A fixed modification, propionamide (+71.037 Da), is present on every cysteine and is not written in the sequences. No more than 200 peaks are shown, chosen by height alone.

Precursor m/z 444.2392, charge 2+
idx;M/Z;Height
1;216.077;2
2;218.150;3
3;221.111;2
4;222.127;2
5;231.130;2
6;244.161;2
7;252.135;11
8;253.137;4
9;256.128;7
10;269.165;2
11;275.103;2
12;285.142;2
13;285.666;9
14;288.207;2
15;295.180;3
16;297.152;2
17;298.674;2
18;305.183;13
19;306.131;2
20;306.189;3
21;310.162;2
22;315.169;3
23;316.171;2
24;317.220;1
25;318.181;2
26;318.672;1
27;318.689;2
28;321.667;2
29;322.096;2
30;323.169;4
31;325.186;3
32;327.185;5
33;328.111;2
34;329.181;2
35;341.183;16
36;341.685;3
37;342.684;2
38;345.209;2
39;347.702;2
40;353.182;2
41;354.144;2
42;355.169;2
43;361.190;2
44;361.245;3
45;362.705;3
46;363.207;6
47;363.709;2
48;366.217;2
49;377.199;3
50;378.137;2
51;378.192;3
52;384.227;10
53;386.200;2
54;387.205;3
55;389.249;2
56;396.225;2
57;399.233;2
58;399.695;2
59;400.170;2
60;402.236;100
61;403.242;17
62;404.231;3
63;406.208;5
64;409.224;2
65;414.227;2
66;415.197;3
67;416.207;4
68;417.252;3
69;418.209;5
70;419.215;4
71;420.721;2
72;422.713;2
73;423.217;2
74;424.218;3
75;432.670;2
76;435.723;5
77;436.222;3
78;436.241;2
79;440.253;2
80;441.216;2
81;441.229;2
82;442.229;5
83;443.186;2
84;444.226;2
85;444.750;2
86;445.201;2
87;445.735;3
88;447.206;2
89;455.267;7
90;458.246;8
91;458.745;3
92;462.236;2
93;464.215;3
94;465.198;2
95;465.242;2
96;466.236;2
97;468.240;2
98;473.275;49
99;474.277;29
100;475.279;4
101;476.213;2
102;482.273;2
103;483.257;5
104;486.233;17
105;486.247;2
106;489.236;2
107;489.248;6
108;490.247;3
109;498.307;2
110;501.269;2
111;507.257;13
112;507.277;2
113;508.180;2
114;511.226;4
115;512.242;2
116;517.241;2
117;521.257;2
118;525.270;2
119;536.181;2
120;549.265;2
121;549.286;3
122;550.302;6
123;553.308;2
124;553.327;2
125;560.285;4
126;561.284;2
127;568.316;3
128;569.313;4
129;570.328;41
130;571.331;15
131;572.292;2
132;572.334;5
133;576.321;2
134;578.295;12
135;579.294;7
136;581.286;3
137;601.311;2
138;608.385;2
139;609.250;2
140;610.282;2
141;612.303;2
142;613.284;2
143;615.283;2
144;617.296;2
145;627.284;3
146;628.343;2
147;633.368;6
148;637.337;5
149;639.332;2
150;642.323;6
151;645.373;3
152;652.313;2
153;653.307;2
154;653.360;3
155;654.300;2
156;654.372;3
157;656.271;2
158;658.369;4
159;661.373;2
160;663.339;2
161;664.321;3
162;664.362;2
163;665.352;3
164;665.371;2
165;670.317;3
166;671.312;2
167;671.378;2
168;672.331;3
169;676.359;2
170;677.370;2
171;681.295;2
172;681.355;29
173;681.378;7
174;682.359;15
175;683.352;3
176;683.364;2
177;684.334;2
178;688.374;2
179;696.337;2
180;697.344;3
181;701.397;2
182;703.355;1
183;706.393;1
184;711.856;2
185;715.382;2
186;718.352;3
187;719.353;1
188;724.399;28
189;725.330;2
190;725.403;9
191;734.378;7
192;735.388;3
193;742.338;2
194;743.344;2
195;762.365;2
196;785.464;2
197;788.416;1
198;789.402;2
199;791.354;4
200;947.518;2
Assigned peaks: 218.150 y2 +AK, 305.183 y3 +S, 402.236 y4 +P, 473.275 y5 +A, 570.328 y6 +P, 285.666 y6(2+), 653.360 y7 +T[-18.0106], 327.185 y7(2+), 724.399 y8 +A, 362.705 y8(2+), 415.197 b4, 486.233 b5 +A, 670.317 b7 +PS, 384.227 y4-18, 455.267 y5-18, 553.308 y6-17, 318.181 y7-18(2+), 318.672 y7-17(2+), 706.393 y8-18, 652.313 b7-18, 387.205 a4, 642.323 a7, 435.723 precursor-17(2+), 252.135 int AT[-18.0106]P, 256.128 int APS, 323.169 int AT[-18.0106]PA, 353.182 int PAPS, 424.218 int PAPSA, 253.137 int AT[-18.0106]P isotope, 306.189 y3 isotope, 403.242 y4 isotope, 436.222 precursor-17(2+) isotope, 474.277 y5 isotope, 475.279 y5 2nd isotope, 571.331 y6 isotope, 572.334 y6 2nd isotope, 725.403 y8 isotope
Proposed peptides:
* YAT[-18.0106]PAPSAK (highly likely, 90%)
Formula: C41H62N10O12
Precursor error: +10.1 ppm
Matched intensity: 48%
Bond coverage: 7 of 8

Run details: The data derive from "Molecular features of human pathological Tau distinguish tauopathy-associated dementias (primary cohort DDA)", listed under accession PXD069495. The sample material stems from Homo sapiens. Recorded for this sample: material: cerebral cortex; clinical group: Alzheimer disease; extract: sarkosyl-insoluble fraction. Protein cleavage by trypsin. Instrument: timsTOF Pro.